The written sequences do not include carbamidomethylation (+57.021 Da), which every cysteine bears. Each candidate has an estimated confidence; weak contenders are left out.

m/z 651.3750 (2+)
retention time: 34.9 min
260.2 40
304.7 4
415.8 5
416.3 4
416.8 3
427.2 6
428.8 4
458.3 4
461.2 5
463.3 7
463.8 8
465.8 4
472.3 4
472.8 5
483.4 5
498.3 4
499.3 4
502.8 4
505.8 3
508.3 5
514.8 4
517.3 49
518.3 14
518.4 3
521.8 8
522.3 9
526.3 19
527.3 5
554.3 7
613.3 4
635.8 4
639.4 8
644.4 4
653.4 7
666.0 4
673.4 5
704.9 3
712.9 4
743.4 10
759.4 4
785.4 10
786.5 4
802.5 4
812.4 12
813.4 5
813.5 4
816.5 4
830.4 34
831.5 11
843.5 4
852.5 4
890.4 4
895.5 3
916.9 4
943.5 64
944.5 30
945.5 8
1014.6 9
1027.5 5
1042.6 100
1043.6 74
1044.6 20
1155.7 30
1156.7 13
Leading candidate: KALGFPESLVIQ
Est. probability: 99%
Runners-up: none
Theoretical neutral mass: 1300.7391 Da
Mass error: -2.8 ppm
Matched intensity: 67%
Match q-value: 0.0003
Protein match: UV excision repair protein RAD23 homolog A (RAD23A, P54725)
Residues: 328-339
Measured neutral mass: 1300.735 Da
Specificity: one end was not made by the enzyme
Residues the ladder does not order: K1-F5, P6-E7
Fragment matches: 1042.6 = b10 | 1043.6 = b10 13C | 943.5 = b9 | 517.3 = b5 | 260.2 = y2 | 830.4 = b8 | 1155.7 = b11 | 944.5 = b9 13C | 518.3 = b5 13C | 812.4 = b8-H2O | 831.5 = b8 13C | 743.4 = b7 | 785.4 = y7 | 1014.6 = a10 | 521.8 = b10²⁺ | 499.3 = b5-H2O | 786.5 = y7 13C | 472.3 = y4 | 802.5 = a8

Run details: The sample derives from Homo sapiens. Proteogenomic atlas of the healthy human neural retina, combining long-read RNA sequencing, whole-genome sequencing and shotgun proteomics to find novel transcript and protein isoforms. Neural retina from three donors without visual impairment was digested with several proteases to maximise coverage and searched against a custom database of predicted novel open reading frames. Retina homogenised, reduced/alkylated, in-solution digestion with trypsin, chymotrypsin or LysC+AspN; Evosep One C18 (30 samples/day), timsTOF Pro 2, positive mode dda-PASEF. The sample: material: neural retina; clinical group: healthy (no visual impairment). The protease used was chymotrypsin. The data come from timsTOF Pro 2. Fragment masses are of low resolution, good to about 0.5 m/z.